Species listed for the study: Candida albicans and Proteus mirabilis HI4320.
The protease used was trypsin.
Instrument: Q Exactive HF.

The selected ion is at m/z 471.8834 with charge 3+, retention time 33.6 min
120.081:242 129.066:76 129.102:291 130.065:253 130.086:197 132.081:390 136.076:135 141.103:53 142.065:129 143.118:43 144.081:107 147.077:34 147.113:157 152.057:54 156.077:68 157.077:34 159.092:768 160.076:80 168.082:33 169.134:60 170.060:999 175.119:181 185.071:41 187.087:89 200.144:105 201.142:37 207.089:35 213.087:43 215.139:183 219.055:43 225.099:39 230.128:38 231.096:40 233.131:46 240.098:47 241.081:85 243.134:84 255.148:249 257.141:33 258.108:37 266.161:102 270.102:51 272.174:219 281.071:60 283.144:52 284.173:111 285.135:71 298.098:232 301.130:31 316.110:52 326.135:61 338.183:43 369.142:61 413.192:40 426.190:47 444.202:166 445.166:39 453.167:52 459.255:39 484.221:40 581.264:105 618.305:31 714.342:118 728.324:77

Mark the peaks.
147.113: y1; 284.173: y2; 444.202: y3; 581.264: y4; 728.324: y5; 129.102: y1-H2O; 130.086: y1-NH3; 266.161: y2-H2O; 426.190: y3-H2O; 484.221: y7-H2O++; 272.174: a2; 413.192: internal QFH; 445.166: internal FHC(cam); 120.081: F immonium; 159.092: W immonium

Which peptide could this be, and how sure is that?
WLEEQFHC(cam)HK, 99%